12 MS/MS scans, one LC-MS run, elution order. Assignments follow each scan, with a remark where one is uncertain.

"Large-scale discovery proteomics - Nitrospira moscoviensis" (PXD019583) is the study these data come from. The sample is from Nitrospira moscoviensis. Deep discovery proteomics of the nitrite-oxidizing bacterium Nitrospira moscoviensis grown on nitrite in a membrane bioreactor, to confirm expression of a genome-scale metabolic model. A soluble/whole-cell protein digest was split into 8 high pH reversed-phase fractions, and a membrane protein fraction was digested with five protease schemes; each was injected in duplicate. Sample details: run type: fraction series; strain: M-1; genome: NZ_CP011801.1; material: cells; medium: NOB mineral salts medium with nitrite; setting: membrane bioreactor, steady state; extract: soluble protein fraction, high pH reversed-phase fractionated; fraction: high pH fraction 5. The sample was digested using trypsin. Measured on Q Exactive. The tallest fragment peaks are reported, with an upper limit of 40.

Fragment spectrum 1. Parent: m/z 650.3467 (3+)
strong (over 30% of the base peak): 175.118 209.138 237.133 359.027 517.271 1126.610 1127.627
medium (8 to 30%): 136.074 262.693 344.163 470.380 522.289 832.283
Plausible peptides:
* HVPVM(ox)IEPVVGKEPASSR at M+1 (possible, 60%)
* something else (possible, 40%)
Fragment assignments:
| m/z | ion |
|---|---|
| 175.118 | y1 |
| 209.138 | a2 |
| 237.133 | b2 |
| 344.163 | internal PVM(ox) |
| 517.271 | y5 |
| 1126.610 | y11 |

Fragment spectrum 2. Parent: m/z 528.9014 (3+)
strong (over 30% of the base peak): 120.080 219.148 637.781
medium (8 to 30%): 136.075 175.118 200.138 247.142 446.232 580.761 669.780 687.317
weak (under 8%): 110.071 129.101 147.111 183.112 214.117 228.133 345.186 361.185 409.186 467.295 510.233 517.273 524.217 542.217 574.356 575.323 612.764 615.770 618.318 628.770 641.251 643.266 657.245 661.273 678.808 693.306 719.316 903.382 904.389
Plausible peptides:
* FVNIYEDTATSM(ox)R + a sodium ion in place of a proton (+21.982 Da) (site open) (probable, 90%)
Fragment assignments:
| m/z | ion |
|---|---|
| 120.080 | immonium F |
| 136.075 | immonium Y |
| 175.118 | y1 |
| 200.138 | internal NI-CO |
| 214.117 | internal VN |
| 219.148 | a2 |
| 228.133 | internal NI |
| 247.142 | b2 |
| 345.186 | y3-CH4SO |
| 361.185 | b3 |
| 409.186 | y3 |
| 446.232 | y4-CH4SO |
| 510.233 | y4 |
| 517.273 | y5-CH4SO |
| 542.217 | internal NIYE(na) |
| 580.761 | y10-CH4SO^2+ |
| 612.764 | y10^2+ |
| 618.318 | y6-CH4SO |
| 637.781 | y11-CH4SO^2+ |
| 661.273 | y11-NH3^2+ |
| 669.780 | y11^2+ |
| 687.317 | y12-CH4SO^2+ |
| 719.316 | y12^2+ |
| 903.382 | b7 |
| 904.389 | b7 M+1 |

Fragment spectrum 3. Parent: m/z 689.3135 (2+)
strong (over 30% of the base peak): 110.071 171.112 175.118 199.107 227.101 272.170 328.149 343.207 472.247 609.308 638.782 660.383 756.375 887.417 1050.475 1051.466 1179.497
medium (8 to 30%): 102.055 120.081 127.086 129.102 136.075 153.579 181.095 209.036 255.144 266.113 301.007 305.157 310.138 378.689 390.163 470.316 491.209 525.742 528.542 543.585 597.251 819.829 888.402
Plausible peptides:
* TPEYMFHEAPR (confident, 99%)
Modifications: none; Mass error: -4.3 ppm; Cleavages seen: 9 of 10
Fragment assignments:
| m/z | ion |
|---|---|
| 102.055 | immonium E |
| 110.071 | immonium H |
| 120.081 | immonium F |
| 136.075 | immonium Y |
| 171.112 | a2 |
| 175.118 | y1 |
| 181.095 | b2-H2O |
| 199.107 | b2 |
| 227.101 | internal PE |
| 255.144 | y2-NH3 |
| 272.170 | y2 |
| 305.157 | y5^2+ |
| 310.138 | b3-H2O |
| 328.149 | b3 |
| 343.207 | y3 |
| 378.689 | y6^2+ |
| 390.163 | internal PEY |
| 472.247 | y4 |
| 491.209 | b4 |
| 525.742 | y8^2+ |
| 609.308 | y5 |
| 756.375 | y6 |
| 887.417 | y7 |
| 1050.475 | y8 |

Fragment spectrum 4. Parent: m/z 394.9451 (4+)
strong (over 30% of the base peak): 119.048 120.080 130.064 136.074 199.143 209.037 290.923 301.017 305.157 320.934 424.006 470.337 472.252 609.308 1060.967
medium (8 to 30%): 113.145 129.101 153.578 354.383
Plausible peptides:
* VVTPEYMFHEAPR at M+1 (probable, 85%)
* something else (unlikely, 15%)
Modifications: none; Cleavages seen: 3 of 12
Fragment assignments:
| m/z | ion |
|---|---|
| 120.080 | immonium F |
| 136.074 | immonium Y |
| 199.143 | b2 |
| 305.157 | y5^2+ |
| 472.252 | y4 |
| 609.308 | y5 |

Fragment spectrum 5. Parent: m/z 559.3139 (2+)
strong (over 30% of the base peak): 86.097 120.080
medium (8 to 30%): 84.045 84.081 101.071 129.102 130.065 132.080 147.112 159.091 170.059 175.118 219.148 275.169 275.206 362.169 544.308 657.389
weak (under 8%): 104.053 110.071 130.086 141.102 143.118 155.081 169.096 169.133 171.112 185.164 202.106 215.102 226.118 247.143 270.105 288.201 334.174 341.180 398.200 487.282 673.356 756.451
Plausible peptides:
* (fo)-SVFVIGPDKK (likely, 70%)
* S(fo)VFVIGPDKK (unlikely, 20%)
Fragment assignments under the best match:
| m/z | ion |
|---|---|
| 84.081 | immonium K-NH3 |
| 86.097 | immonium L/I |
| 120.080 | immonium F |
| 129.102 | y1-H2O |
| 130.086 | y1-NH3 |
| 143.118 | internal IG-CO |
| 147.112 | y1 |
| 155.081 | internal GP |
| 171.112 | internal IG |
| 215.102 | b2 |
| 219.148 | internal VF-CO |
| 247.143 | internal VF |
| 270.105 | internal GPD |
| 275.206 | y2 |
| 334.174 | a3 |
| 341.180 | internal PDK |
| 362.169 | b3 |
| 398.200 | internal GPDK |
| 487.282 | y4 |
| 544.308 | y5 |
| 657.389 | y6 |
| 756.451 | y7 |

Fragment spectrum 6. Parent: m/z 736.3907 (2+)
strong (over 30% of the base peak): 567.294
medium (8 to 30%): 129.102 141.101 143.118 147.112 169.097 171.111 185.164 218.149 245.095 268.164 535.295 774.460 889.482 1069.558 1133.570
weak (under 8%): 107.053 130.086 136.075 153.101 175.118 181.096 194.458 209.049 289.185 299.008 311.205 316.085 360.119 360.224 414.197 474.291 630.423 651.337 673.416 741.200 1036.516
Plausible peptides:
* GLPAPM(ox)N(deam)TVLTAAAK (confident, 99%)
Modifications: oxidation on M6 and deamidation on N7; Mass error: -5.7 ppm; Cleavages seen: 11 of 14
Fragment assignments:
| m/z | ion |
|---|---|
| 129.102 | y1-H2O |
| 130.086 | y1-NH3 |
| 141.101 | internal PA-CO |
| 143.118 | a2 |
| 147.112 | y1 |
| 153.101 | b2-H2O |
| 169.097 | internal PA |
| 171.111 | b2 |
| 218.149 | y2 |
| 245.095 | internal PM(ox) |
| 268.164 | b3 |
| 289.185 | y3 |
| 360.119 | internal PM(ox)N(deam) |
| 360.224 | y4 |
| 535.295 | y11-CH4SO^2+ |
| 567.294 | y11^2+ |
| 651.337 | y13^2+ |
| 673.416 | y7 |
| 774.460 | y8 |
| 889.482 | y9 |
| 1036.516 | y10 |
| 1133.570 | y11 |

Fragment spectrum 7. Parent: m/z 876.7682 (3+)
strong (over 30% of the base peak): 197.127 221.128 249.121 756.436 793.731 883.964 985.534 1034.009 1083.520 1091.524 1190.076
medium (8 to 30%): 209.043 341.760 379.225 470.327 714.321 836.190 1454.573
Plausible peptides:
* FTPVN(deam)GQDHRLPYDGTAPVGTQVR at M+2 (probable, 90%)
Modifications: deamidation on N5; Cleavages seen: 6 of 23
Fragment assignments:
| m/z | ion |
|---|---|
| 197.127 | internal PV |
| 221.128 | a2 |
| 249.121 | b2 |
| 756.436 | y7 |
| 883.964 | y16^2+ |
| 985.534 | y10 |
| 1034.009 | b19^2+ |
| 1083.520 | y11-NH3 |
| 1091.524 | y20^2+ |

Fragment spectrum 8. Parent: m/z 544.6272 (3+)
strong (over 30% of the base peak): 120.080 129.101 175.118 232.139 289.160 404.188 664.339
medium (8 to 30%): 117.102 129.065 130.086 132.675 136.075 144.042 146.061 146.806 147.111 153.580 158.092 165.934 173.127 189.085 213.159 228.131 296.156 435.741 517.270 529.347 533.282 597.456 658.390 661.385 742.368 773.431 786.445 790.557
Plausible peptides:
* VQDGKVDLIFIN(deam)NR (probable, 90%)
* VQDGKVDLIFINN(deam)R (unlikely, 10%)
Modifications: deamidation on N12; Mass error: -5.0 ppm; Cleavages seen: 7 of 13
Fragment assignments under the best match:
| m/z | ion |
|---|---|
| 120.080 | immonium F |
| 158.092 | y1-NH3 |
| 175.118 | y1 |
| 228.131 | b2 |
| 289.160 | y2 |
| 404.188 | y3 |
| 517.270 | y4 |
| 664.339 | y5 |
| 742.368 | b7 |

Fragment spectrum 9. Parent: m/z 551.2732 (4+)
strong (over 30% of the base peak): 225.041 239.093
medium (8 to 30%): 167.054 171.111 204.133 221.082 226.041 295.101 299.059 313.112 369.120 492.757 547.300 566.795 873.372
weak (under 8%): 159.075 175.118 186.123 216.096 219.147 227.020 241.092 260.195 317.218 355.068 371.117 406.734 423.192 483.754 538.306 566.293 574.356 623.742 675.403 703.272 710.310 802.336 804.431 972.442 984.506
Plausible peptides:
* GLAEHSDYVVFN(deam)GHTGSLLGK (probable, 90%)
Modifications: deamidation on N12; Mass error: -5.3 ppm; Cleavages seen: 11 of 20
Fragment assignments:
| m/z | ion |
|---|---|
| 171.111 | b2 |
| 186.123 | y2-H2O |
| 204.133 | y2 |
| 317.218 | y3 |
| 406.734 | y8^2+ |
| 483.754 | y10-H2O^2+ |
| 492.757 | y10^2+ |
| 566.293 | y11^2+ |
| 566.795 | y11^2+ M+1 |
| 574.356 | y6 |
| 675.403 | y7 |
| 710.310 | b7 |
| 873.372 | b8 |
| 972.442 | b9 |
| 984.506 | y10 |

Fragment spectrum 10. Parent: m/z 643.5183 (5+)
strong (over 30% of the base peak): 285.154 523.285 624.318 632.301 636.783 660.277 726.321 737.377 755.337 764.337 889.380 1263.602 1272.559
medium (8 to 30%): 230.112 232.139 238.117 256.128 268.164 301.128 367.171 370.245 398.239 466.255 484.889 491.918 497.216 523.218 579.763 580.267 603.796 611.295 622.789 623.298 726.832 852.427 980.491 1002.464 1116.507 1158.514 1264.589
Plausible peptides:
* HYYITHDDINPTGIVPIGPEQDLTGPHGR at M+1 (probable, 90%)
Modifications: none; Cleavages seen: 13 of 28
Fragment assignments:
| m/z | ion |
|---|---|
| 232.139 | y2 |
| 238.117 | internal PTG-H2O |
| 256.128 | internal PTG |
| 268.164 | internal PIG |
| 301.128 | b2 |
| 466.255 | y4 |
| 491.918 | y14^3+ |
| 523.218 | b8^2+ |
| 579.763 | b9^2+ |
| 580.267 | b9^2+ M+1 |
| 603.796 | y11^2+ |
| 623.298 | y12-H2O^2+ |
| 624.318 | y6 |
| 632.301 | y12^2+ |
| 636.783 | b10^2+ |
| 726.832 | b12-H2O^2+ |
| 737.377 | y14^2+ |
| 755.337 | b13-H2O^2+ |
| 764.337 | b13^2+ |
| 852.427 | y8 |
| 980.491 | y9 |
| 1158.514 | b9 |
| 1263.602 | y12 |
| 1272.559 | b10 |

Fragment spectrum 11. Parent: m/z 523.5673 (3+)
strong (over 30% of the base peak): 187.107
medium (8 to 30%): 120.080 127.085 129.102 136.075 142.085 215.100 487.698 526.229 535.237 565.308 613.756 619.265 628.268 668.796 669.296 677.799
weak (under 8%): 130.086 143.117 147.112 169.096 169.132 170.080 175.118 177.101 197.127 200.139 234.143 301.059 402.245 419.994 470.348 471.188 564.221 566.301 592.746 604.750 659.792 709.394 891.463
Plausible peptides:
* DVVADYKFPDFSK with a calcium ion in place of two protons (+37.947 Da) (unlocalised) (probable, 90%)
Fragment assignments:
| m/z | ion |
|---|---|
| 120.080 | immonium F |
| 129.102 | y1-H2O |
| 130.086 | y1-NH3 |
| 136.075 | immonium Y |
| 147.112 | y1 |
| 187.107 | a2 |
| 215.100 | b2 |
| 234.143 | y2 |
| 526.229 | y8-H2O^2+ |
| 535.237 | y8^2+ |
| 592.746 | y9^2+ |
| 619.265 | y10-H2O^2+ |
| 628.268 | y10^2+ |
| 668.796 | y11-H2O^2+ |
| 669.296 | y11-H2O^2+ M+1 |
| 677.799 | y11^2+ |

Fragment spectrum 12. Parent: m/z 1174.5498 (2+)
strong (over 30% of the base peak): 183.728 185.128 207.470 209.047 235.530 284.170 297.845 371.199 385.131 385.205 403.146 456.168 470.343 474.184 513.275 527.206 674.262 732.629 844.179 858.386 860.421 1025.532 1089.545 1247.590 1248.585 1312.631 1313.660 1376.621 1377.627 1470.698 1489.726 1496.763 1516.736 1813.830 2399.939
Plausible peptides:
* ALEGTDAEAIESATQSLM(ox)AASHK at M+1 (probable, 90%)
Modifications: oxidation on M18; Cleavages seen: 9 of 22
Fragment assignments:
| m/z | ion |
|---|---|
| 185.128 | b2 |
| 284.170 | y2 |
| 371.199 | b4 |
| 385.205 | internal AEAI |
| 403.146 | internal EGTD |
| 513.275 | y5 |
| 858.386 | b9 |
| 860.421 | y8 |
| 1025.532 | y10-CH4SO |
| 1089.545 | y10 |
| 1247.590 | y12 |
| 1248.585 | y12 M+1 |
| 1376.621 | y13 |
| 1377.627 | y13 M+1 |
| 1489.726 | y14 |
| 1496.763 | y15-CH4SO |